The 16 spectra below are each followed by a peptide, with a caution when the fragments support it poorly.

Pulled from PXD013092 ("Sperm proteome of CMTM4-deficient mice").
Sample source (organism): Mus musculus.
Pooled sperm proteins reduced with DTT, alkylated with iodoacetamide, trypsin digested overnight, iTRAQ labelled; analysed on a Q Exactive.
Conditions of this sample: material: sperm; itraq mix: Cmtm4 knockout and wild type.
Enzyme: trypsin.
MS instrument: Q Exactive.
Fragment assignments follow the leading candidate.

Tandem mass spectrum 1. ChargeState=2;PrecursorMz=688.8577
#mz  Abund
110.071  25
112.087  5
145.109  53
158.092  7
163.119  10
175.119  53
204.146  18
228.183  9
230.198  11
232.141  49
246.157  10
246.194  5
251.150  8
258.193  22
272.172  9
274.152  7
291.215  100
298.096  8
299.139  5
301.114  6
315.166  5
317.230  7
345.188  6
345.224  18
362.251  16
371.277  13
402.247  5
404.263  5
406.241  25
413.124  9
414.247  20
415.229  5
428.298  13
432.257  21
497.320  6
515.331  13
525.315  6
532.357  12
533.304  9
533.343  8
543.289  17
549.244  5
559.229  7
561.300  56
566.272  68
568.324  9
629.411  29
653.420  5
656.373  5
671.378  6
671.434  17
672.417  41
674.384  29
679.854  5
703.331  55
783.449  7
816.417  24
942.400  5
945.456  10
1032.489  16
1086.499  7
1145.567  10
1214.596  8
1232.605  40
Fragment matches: y1 +K(itraq4) = 291.215 | y2 +D = 406.241 | y3 +C(cam) = 566.272 | y4 +H = 703.331 | y5 +L = 816.417 | y6 +E = 945.456 | y7 +S = 1032.489 | y8 +L = 1145.567 | b1 +(itraq4)-S = 232.141 | b2 +L = 345.224 | b3 +S = 432.257 | b4 +E = 561.300 | b5 +L = 674.384 | b8 +HC(cam)D = 1086.499 | y3-NH3 = 549.244 | b3-H2O = 414.247 | b4-H2O = 543.289 | b5-H2O = 656.373 | a1 = 204.146 | a2 = 317.230 | a3 = 404.263 | a4 = 533.304 | p-H2O++ = 679.854 | int LH = 251.150 | int HC(cam) = 298.096 | int HC(cam)D = 413.124 | immonium H = 110.071 | intact tag = 145.109
Proposed peptides: {"(itraq4)-SLSELHC(cam)DK(itraq4)": 0.99}
Observed mass: 1375.701 Da | Stretches of unproven order: none

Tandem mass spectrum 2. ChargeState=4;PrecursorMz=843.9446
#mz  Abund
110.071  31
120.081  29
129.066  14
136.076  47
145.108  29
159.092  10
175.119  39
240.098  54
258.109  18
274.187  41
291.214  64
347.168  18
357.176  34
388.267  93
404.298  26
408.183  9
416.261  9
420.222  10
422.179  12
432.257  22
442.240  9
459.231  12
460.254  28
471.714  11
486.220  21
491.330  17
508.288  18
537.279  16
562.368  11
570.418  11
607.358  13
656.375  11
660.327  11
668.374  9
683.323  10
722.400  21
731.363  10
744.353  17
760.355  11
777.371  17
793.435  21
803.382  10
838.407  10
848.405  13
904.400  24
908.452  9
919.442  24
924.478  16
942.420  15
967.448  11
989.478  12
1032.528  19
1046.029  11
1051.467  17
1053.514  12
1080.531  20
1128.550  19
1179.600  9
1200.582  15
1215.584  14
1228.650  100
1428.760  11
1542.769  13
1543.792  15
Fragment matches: y1 +K(itraq4) = 291.214 | y2 +P = 388.267 | b5 = 683.323 | b6++ +C(cam) = 422.179 | b7 +V = 942.420 | b7++ = 471.714 | b16++ = 989.478 | b17++ +I = 1046.029 | y1-NH3 = 274.187 | immonium H = 110.071 | immonium Y = 136.076 | intact tag = 145.108
Proposed peptides: {"(itraq4)-AQSHDC(cam)VPVLSEHPLYILYTSGTTGLPK(itraq4) with an M+1 precursor": 0.90}
Taxon: Mus musculus | Observed mass: 3371.749 Da (M+1 peak) | Stretches of unproven order: A1-D5, P8-Y16, L18-L26

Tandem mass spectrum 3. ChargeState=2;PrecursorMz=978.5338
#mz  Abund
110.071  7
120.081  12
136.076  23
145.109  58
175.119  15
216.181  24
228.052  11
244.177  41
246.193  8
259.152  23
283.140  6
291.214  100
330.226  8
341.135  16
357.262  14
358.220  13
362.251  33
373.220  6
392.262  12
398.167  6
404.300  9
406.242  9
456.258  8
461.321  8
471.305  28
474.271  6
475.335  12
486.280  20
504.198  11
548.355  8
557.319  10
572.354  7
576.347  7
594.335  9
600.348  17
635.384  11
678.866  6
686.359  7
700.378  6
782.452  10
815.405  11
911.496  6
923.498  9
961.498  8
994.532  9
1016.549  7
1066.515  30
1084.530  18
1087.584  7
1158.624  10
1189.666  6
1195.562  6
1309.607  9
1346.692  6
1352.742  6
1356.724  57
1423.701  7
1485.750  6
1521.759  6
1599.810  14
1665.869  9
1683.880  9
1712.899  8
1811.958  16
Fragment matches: none
Proposed peptides: no reliable match
Observed mass: 1955.053 Da

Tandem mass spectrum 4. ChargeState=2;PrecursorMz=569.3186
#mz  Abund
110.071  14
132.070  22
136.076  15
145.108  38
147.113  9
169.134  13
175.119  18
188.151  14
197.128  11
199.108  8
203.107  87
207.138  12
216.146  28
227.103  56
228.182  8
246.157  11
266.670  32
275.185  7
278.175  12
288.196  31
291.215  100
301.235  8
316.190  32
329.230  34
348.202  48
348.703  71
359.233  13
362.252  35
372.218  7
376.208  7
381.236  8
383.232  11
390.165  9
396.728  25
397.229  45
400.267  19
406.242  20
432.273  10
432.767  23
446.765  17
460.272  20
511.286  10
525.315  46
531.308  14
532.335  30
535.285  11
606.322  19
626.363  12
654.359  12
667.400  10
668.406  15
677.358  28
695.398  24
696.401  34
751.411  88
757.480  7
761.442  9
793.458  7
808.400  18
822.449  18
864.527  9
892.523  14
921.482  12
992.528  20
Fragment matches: y1 +K(itraq4) = 291.215 | y2 +D = 406.242 | y3 +E = 535.285 | y4 +A = 606.322 | y5 +A = 677.358 | y6 +M = 808.400 | y7 +L = 921.482 | b1 +(itraq4)-A = 216.146 | b2 +L = 329.230 | b3 +M = 460.272 | b4 +A = 531.308 | a1 = 188.151 | a2 = 301.235 | a3 = 432.273 | intact tag = 145.108
Proposed peptides: {"(itraq4)-ALMAAEDK(itraq4) with an M+1 precursor": 0.99}
Taxon: Mus musculus | Observed mass: 1136.623 Da (M+1 peak) | Stretches of unproven order: none

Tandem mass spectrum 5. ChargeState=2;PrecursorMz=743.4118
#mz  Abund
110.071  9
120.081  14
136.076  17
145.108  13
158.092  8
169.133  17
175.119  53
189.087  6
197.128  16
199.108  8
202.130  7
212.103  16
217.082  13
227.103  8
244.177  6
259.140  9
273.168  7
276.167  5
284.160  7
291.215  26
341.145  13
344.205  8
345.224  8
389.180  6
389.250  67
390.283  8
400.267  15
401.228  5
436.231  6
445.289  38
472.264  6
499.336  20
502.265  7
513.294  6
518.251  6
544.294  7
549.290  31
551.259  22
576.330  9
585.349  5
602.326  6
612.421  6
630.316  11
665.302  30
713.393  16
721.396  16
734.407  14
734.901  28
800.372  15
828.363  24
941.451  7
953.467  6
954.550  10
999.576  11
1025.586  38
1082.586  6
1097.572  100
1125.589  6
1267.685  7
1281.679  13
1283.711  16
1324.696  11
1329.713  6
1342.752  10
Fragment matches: y1 +R = 175.119 | y2 +T = 276.167 | y3 +I = 389.250 | b1 +(itraq4)-G = 202.130 | b2 +A = 273.168 | b3 +A = 344.205 | b4 +G = 401.228 | b5 +A = 472.264 | b6 +L = 585.349 | b10 = 1097.572 | y1-NH3 = 158.092 | y2-NH3 = 259.140 | y10-NH3 = 1125.589 | p-H2O++ = 734.407 | p-NH3++ = 734.901 | immonium Y = 136.076 | intact tag = 145.108
Proposed peptides: {"(itraq4)-GAAGALLVYDITR with a sodium ion in place of a proton (+21.982 Da) (unlocalised)": 0.90}
Observed mass: 1484.809 Da

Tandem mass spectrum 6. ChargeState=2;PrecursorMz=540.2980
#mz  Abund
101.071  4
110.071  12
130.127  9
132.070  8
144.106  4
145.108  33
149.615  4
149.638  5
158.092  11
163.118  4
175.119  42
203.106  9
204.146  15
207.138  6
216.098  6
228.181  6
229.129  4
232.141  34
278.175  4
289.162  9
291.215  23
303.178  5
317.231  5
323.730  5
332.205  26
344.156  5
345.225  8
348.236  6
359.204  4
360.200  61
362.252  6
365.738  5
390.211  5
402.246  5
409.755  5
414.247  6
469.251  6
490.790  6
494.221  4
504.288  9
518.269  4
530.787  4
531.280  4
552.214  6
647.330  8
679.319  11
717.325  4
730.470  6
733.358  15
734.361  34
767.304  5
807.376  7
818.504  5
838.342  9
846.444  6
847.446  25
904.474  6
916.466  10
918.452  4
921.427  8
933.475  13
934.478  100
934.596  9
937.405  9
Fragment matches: y1 +R = 175.119 | y3 +GA = 303.178 | y4 +S = 390.211 | y5 +Q = 518.269 | y7 +SQ = 733.358 | y8 +I = 846.444 | b1 +(itraq4)-S = 232.141 | b2 +I = 345.225 | y1-NH3 = 158.092 | y2-NH3 = 229.129 | b3-H2O = 414.247 | a1 = 204.146 | a2 = 317.231 | int SGA = 216.098 | int SQQ = 344.156 | immonium Q = 101.071 | intact tag = 145.108 | y7 iso1 = 734.361 | y8 iso1 = 847.446
Proposed peptides: {"(itraq4)-SISQQSGAR with an M+2 precursor": 0.99}
Taxon: Mus musculus | Observed mass: 1078.581 Da (M+2 peak) | Stretches of unproven order: S3-Q4, G7-A8

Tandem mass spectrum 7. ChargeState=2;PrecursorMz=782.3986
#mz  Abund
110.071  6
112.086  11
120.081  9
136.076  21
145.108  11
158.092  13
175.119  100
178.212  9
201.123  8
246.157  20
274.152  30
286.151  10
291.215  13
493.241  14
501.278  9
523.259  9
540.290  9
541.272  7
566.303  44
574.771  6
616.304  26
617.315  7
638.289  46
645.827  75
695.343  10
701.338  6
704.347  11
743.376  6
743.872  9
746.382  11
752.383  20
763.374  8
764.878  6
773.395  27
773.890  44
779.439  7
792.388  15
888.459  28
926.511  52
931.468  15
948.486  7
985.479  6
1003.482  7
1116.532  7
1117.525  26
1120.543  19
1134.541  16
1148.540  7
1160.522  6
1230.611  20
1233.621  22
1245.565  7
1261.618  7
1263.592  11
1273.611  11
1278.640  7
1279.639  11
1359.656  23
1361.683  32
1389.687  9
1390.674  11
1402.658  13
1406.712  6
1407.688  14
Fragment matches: y1 +R = 175.119 | y6 = 779.439 | y7 +F = 926.511 | y10++ +LND(na) = 645.827 | b1 +(itraq4)-E = 274.152 | b3 +LN = 501.278 | b4 +D(na) = 638.289 | b7 +FIS = 985.479 | b8 +Y = 1148.540 | b9 +L = 1261.618 | b10 +Q = 1389.687 | y1-NH3 = 158.092 | y2-NH3 = 286.151 | y8-H2O++ = 523.259 | y9-NH3 = 1160.522 | y10-NH3 = 1273.611 | a1 = 246.157 | a8 = 1120.543 | a9 = 1233.621 | a10 = 1361.683 | p-H2O++ = 773.395 | p-NH3++ = 773.890 | int IS = 201.123 | immonium R-NH3 = 112.086 | immonium F = 120.081 | immonium Y = 136.076 | intact tag = 145.108
Proposed peptides: {"(itraq4)-ELNDFISYLQR + a sodium ion in place of a proton (+21.982 Da) (site open)": 0.90}
Taxon: Mus musculus | Observed mass: 1562.783 Da

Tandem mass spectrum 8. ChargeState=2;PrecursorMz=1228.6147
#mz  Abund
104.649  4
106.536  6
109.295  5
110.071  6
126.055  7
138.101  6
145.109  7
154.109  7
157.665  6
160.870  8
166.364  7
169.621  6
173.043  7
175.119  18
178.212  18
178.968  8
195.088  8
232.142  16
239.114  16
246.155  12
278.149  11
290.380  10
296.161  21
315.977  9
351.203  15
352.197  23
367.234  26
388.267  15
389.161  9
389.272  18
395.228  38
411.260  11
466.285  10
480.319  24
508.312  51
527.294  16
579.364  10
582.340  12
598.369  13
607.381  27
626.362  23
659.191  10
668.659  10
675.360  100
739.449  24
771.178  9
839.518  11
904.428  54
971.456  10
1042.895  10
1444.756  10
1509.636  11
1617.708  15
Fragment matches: y1 +R = 175.119 | y2 +A = 246.155 | y6 = 675.360 | y9 +GGD = 904.428 | y16 = 1617.708 | b1 +(itraq4)-S = 232.142 | b4 +PPT = 527.294 | b5 +V = 626.362 | b6 +L = 739.449 | y3-NH3 = 389.161 | a5 = 598.369 | int PPT-H2O = 278.149 | int PPT = 296.161 | int PPTV = 395.228 | int PTVL = 411.260 | int PPTVL = 508.312 | int PPTVLV = 607.381 | intact tag = 145.109
Proposed peptides: {"(itraq4)-SPPTVLVIC(cam)GPGNN(deam)GGDGLVC(cam)AR with an M+1 precursor": 0.90}
Taxon: Mus musculus | Observed mass: 2455.215 Da (M+1 peak) | Stretches of unproven order: P2-T4, I8-N14, G15-D17, G18-C21

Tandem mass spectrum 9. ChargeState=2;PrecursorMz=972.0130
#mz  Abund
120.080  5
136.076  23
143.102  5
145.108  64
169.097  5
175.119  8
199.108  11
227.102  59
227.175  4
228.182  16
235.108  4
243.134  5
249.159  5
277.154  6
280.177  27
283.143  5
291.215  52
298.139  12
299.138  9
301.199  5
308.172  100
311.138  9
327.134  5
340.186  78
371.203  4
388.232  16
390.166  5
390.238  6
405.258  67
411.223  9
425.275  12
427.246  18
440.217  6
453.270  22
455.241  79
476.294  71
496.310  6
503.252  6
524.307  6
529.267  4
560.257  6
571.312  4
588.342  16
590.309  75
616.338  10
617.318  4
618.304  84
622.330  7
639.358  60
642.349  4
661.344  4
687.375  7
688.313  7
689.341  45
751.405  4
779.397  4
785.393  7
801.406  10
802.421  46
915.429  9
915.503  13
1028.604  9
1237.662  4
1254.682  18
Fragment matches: y1 +K(itraq4) = 291.215 | y2 +N = 405.258 | y3 +A = 476.294 | y4 +Y = 639.358 | y5 +Y = 802.421 | y6 +L = 915.503 | y9 +PEL = 1254.682 | b1 +(itraq4)-Y = 308.172 | b2 +F = 455.241 | b3 +Y = 618.304 | b4 +A = 689.341 | b6 +PE = 915.429 | y2-NH3 = 388.232 | y4-NH3 = 622.330 | y5-NH3 = 785.393 | y9-NH3 = 1237.662 | a1 = 280.177 | a2 = 427.246 | a3 = 590.309 | a4 = 661.344 | int AP = 169.097 | int PE-CO = 199.108 | int PE = 227.102 | int LL = 227.175 | int YA = 235.108 | int EL = 243.134 | int LY-CO = 249.159 | int LY = 277.154 | int FY-CO = 283.143 | int APE = 298.139 | int YY-CO = 299.138 | int FY = 311.138 | int YY = 327.134 | int PEL = 340.186 | int LLY = 390.238 | int APEL = 411.223 | int LYY = 440.217 | int PELL = 453.270 | int PELLY = 616.338 | int PELLYY = 779.397 | immonium F = 120.080 | immonium Y = 136.076 | intact tag = 145.108
Proposed peptides: {"(itraq4)-YFYAPELLYYANK(itraq4)": 0.99}
Taxon: Bos taurus | Observed mass: 1942.011 Da | Stretches of unproven order: P5-E6

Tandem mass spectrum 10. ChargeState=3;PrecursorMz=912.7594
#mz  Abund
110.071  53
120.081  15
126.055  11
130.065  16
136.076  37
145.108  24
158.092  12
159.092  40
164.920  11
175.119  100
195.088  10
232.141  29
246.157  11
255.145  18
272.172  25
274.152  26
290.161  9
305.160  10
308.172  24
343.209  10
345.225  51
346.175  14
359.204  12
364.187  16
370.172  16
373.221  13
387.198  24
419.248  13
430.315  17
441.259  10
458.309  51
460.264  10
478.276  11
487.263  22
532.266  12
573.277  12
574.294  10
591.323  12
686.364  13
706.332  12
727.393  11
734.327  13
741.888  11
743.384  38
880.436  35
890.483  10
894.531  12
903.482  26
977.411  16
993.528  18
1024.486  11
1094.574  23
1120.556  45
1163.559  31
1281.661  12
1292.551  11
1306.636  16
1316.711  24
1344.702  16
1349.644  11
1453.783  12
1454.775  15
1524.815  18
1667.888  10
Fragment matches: y1 +R = 175.119 | y3 +PD = 387.198 | y4 +W = 573.277 | y5 +L = 686.364 | y6 +G = 743.384 | y7 +H = 880.436 | y8 +I = 993.528 | y9 +T = 1094.574 | b1 +(itraq4)-E = 274.152 | b2 +V = 373.221 | b3 +N = 487.263 | b4 +S = 574.294 | b5 +C(cam) = 734.327 | b7 +QD = 977.411 | b10 +SLD = 1292.551 | y1-NH3 = 158.092 | y3-NH3 = 370.172 | a1 = 246.157 | a2 = 345.225 | a5 = 706.332 | int HG = 195.088 | int IHG = 308.172 | immonium H = 110.071 | immonium Y = 136.076 | immonium W = 159.092 | intact tag = 145.108
Proposed peptides: {"(itraq4)-EVNSC(cam)QDSLDYWTIHGLWPDR with an M+1 precursor": 0.99}
Taxon: Mus musculus | Observed mass: 2735.256 Da (M+1 peak) | Stretches of unproven order: Q6-D7, S8-D10, Y11-W12, P19-D20

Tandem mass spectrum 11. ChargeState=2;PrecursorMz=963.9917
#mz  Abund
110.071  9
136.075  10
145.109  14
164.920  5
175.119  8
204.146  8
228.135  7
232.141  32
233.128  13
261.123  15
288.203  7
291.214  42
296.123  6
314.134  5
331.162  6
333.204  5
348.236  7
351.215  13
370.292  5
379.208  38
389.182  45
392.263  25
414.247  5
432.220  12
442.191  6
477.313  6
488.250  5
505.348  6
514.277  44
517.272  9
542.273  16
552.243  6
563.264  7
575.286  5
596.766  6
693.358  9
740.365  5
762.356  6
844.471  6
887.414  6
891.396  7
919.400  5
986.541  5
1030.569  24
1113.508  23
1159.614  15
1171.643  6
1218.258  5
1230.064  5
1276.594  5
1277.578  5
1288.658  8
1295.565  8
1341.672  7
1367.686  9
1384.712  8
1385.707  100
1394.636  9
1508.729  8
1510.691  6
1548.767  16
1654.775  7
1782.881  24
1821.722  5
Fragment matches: y1 +K(itraq4) = 291.214 | y2 +T = 392.263 | y3 +L = 505.348 | y9 = 1159.614 | y10 +E = 1288.658 | y11 +P = 1385.707 | y11++ = 693.358 | y12 +Y = 1548.767 | b1 +(itraq4)-S = 232.141 | b2 +F = 379.208 | b3 +Y = 542.273 | b6 +PEE(na) = 919.400 | y11-H2O = 1367.686 | a1 = 204.146 | a2 = 351.215 | a3 = 514.277 | a6 = 891.396 | int YP-CO = 233.128 | int YP = 261.123 | immonium Y = 136.075 | intact tag = 145.109
Proposed peptides: {"(itraq4)-SFYPEEVSSMVLTK(itraq4), carrying a sodium ion in place of a proton (+21.982 Da) at an undetermined site": 0.90}
Taxon: Mus musculus | Observed mass: 1925.969 Da

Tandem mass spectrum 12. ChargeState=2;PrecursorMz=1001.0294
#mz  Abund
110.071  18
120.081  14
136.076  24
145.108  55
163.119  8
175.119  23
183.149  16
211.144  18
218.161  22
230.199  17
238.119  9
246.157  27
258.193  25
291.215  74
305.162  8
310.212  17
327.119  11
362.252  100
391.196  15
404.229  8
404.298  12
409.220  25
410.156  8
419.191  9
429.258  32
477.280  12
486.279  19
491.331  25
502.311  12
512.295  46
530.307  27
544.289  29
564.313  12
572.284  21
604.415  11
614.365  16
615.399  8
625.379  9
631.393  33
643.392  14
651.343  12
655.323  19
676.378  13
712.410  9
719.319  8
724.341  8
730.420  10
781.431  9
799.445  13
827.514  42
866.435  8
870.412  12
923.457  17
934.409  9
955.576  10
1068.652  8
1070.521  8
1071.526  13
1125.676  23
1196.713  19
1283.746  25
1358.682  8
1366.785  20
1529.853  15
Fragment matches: y1 +K(itraq4) = 291.215 | y2 +A = 362.252 | y3 +D = 477.280 | y4 +S = 564.313 | y5 +S = 651.343 | y8 +GGT = 866.435 | y9 +G = 923.457 | y10 +F = 1070.521 | b1 +(itraq4)-L = 258.193 | b3 +GN = 429.258 | b4 +T = 530.307 | b5 +I = 643.392 | b6 +S = 730.420 | b4-H2O = 512.295 | b5-H2O = 625.379 | b6-H2O = 712.410 | b7-H2O = 799.445 | a1 = 230.199 | a4 = 502.311 | a5 = 615.399 | immonium F = 120.081 | intact tag = 145.108 | y10 iso1 = 1071.526
Proposed peptides: {"(itraq4)-LGNTISSLFGGGTSSDAK(itraq4) with an M+1 precursor": 0.99}
Taxon: Mus musculus | Observed mass: 2000.044 Da (M+1 peak) | Stretches of unproven order: G2-N3, S7-L8, G11-T13

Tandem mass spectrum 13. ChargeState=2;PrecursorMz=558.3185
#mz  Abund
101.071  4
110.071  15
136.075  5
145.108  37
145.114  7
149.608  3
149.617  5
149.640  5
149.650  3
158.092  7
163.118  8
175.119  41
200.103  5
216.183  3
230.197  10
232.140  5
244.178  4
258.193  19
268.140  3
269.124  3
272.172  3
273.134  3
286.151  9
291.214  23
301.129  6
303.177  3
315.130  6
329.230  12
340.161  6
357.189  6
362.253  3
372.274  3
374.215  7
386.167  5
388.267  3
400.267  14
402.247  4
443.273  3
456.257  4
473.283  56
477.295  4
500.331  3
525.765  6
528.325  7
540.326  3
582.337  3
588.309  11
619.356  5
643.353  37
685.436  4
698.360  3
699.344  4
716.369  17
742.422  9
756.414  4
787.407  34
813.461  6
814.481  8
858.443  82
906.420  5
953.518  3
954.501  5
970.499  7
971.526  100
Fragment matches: y1 +R = 175.119 | y2 +Q = 303.177 | y3 +A = 374.215 | y4 +V = 473.283 | y5 +D = 588.309 | y6 +Q = 716.369 | y7 +A = 787.407 | y8 +A = 858.443 | b1 +(itraq4)-L = 258.193 | b2 +A = 329.230 | b3 +A = 400.267 | b4 +Q = 528.325 | b5 +D = 643.353 | b6 +V = 742.422 | b7 +A = 813.461 | y1-NH3 = 158.092 | y2-NH3 = 286.151 | y3-NH3 = 357.189 | y4-NH3 = 456.257 | y6-H2O = 698.360 | y6-NH3 = 699.344 | a1 = 230.197 | a3 = 372.274 | a4 = 500.331 | int AQ = 200.103 | int AQD = 315.130 | int AAQD = 386.167 | immonium Q = 101.071 | intact tag = 145.108
Proposed peptides: {"(itraq4)-LAAQDVAQR": 0.99}
Taxon: Mus musculus | Observed mass: 1114.622 Da | Stretches of unproven order: none

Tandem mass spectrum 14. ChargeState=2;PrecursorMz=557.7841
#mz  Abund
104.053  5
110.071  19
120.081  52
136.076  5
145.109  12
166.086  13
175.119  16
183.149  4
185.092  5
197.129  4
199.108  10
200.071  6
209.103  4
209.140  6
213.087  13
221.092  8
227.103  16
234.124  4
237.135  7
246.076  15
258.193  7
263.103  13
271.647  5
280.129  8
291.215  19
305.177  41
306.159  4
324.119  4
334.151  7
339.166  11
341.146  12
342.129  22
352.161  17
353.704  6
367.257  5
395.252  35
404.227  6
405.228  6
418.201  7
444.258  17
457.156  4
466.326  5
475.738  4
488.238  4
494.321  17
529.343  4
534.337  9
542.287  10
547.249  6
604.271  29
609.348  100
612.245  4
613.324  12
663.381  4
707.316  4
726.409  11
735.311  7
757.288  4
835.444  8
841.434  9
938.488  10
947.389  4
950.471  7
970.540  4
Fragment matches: y1 +F = 166.086 | y2 +N = 280.129 | b1 +(itraq4)-L = 258.193 | b2 +H = 395.252 | b3 +V = 494.321 | b4 +D = 609.348 | b4++ = 305.177 | b5++ +P = 353.704 | b6 +E = 835.444 | y2-NH3 = 263.103 | a2 = 367.257 | a3 = 466.326 | int DP-CO = 185.092 | int PE-CO = 199.108 | int HV-CO = 209.140 | int DP = 213.087 | int PE = 227.103 | int HV = 237.135 | int DPE-H2O = 324.119 | int PEN = 341.146 | int DPE = 342.129 | int HVD = 352.161 | immonium H = 110.071 | immonium F = 120.081 | intact tag = 145.109
Proposed peptides: {"(itraq4)-LHVDPENF": 0.99}
Observed mass: 1113.554 Da | Stretches of unproven order: none

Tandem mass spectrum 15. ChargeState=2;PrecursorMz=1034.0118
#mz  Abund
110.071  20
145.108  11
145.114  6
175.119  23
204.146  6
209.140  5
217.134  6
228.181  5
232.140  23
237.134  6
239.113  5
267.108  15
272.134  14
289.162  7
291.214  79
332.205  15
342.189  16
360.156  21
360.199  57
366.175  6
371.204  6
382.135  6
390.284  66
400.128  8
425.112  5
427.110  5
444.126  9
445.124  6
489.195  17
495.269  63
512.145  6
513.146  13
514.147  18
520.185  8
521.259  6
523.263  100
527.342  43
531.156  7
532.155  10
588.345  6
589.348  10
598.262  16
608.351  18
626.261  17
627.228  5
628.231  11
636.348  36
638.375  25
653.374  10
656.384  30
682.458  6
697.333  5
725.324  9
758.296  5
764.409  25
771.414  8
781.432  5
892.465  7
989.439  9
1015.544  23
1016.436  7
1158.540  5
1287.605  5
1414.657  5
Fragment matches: y1 +K(itraq4) = 291.214 | y2 +V = 390.284 | y3 +H = 527.342 | y4 +E = 656.384 | y5 +D = 771.414 | y7 +PF = 1015.544 | b1 +(itraq4)-S = 232.140 | b2 +Q = 360.199 | b3 +Y = 523.263 | b4 +L = 636.348 | b5 +Q = 764.409 | b6 +Q = 892.465 | y4-H2O = 638.375 | y8-NH3 = 1158.540 | y10-NH3 = 1414.657 | b2-H2O = 342.189 | a1 = 204.146 | a2 = 332.205 | a3 = 495.269 | a4 = 608.351 | int HV-CO = 209.140 | int HV = 237.134 | int EH-CO = 239.113 | int EH = 267.108 | int PFD = 360.156 | int EHV = 366.175 | int DEH = 382.135 | int PFDE = 489.195 | int C(cam)PFD = 520.185 | int PFDEH = 626.261 | int PFDEHV = 725.324 | immonium H = 110.071 | intact tag = 145.108
Proposed peptides: {"(itraq4)-SQYLQQC(cam)PFDEHVK(itraq4)": 0.99}
Taxon: Bos taurus | Observed mass: 2066.009 Da | Stretches of unproven order: P8-F9

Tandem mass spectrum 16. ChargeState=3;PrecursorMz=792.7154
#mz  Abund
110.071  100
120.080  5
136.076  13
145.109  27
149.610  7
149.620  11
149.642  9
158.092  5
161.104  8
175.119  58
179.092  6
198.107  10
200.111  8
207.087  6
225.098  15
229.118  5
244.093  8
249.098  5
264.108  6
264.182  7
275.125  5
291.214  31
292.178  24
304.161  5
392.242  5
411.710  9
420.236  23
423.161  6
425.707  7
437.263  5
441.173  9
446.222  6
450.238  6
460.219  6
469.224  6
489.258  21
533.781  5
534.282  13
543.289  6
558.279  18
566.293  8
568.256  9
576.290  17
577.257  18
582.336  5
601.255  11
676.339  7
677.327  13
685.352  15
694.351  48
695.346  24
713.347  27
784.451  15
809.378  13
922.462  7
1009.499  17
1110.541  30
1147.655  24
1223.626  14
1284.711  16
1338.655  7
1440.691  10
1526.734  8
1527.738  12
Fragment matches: y1 +R = 175.119 | y2 +E = 304.161 | y4 +YV = 566.293 | y5 +Q = 694.351 | y6 +D = 809.378 | y7 +L = 922.462 | y8 +S = 1009.499 | y9 +T = 1110.541 | y10 +I = 1223.626 | y11 +D = 1338.655 | y13 +ST = 1526.734 | b1 +(itraq4)-F = 292.178 | b2 +Q = 420.236 | b3 +S(-h2o) = 489.258 | b4 +S = 576.290 | b5 +H = 713.347 | b6++ +H = 425.707 | b7++ +S = 469.224 | b9++ +TD = 577.257 | y1-NH3 = 158.092 | y5-H2O = 676.339 | y5-NH3 = 677.327 | b4-H2O = 558.279 | b7-H2O++ = 460.219 | b9-H2O++ = 568.256 | a1 = 264.182 | a2 = 392.242 | a5 = 685.352 | int SH-H2O = 207.087 | int SH = 225.098 | int DI = 229.118 | int DQ = 244.093 | int HH = 275.125 | int HSTD = 441.173 | immonium H = 110.071 | immonium F = 120.080 | immonium Y = 136.076 | intact tag = 145.109 | y13 iso1 = 1527.738
Proposed peptides: {"(itraq4)-FQS(-h2o)SHHSTDITSLDQYVER": 0.75, "(itraq4)-FQSS(-h2o)HHSTDITSLDQYVER": 0.10}
Taxon: Mus musculus | Observed mass: 2375.124 Da